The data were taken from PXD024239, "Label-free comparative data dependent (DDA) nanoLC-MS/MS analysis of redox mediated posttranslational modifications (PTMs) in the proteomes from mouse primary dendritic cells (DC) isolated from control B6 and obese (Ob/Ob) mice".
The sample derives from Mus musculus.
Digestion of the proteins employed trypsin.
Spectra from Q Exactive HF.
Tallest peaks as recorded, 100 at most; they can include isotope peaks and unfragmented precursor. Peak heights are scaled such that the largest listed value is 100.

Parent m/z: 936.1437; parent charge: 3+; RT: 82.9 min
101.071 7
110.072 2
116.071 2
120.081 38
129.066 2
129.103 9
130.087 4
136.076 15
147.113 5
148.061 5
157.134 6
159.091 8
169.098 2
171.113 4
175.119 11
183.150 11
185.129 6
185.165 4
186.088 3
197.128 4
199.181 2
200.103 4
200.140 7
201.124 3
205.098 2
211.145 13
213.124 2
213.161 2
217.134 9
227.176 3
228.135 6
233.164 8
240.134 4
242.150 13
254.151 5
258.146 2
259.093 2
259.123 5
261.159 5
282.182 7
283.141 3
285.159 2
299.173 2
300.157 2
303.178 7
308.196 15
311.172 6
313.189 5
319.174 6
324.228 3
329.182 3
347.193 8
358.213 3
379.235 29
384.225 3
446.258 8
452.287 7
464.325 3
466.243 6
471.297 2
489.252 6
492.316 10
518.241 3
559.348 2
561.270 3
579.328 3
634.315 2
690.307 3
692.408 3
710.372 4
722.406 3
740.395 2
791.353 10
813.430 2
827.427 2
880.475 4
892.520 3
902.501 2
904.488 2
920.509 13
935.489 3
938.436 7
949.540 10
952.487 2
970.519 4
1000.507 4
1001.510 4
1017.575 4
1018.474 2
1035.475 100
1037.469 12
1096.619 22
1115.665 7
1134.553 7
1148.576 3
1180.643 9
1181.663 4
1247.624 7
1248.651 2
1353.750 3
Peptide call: ALQAGADISMIGQFGVGFYSAYLVAEK
Est. probability: 0.90
Chemical formula: C129H196N30O38S; Explained intensity: 21%; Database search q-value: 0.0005; Neutral mass: 2805.409 Da; Cleavage: one end was not made by the enzyme; Residues the ladder does not order: A1-L2, G5-I8, M10-V16, G17-Y19, S20-A21, A25-E26
Ion assignments: 147.113 is y1 | 347.193 is y3 | 446.258 is y4 | 559.348 is y5 | 722.406 is y6 | 880.475 is y8 | 1247.624 is y11 | 185.129 is b2 | 313.189 is b3 | 384.225 is b4 | 740.395 is b8 | 827.427 is b9 | 129.103 is y1-H2O | 130.087 is y1-NH3 | 258.146 is y2-H2O | 329.182 is y3-H2O | 157.134 is a2 | 101.071 is imm(Q) | 120.081 is imm(F) | 136.076 is imm(Y)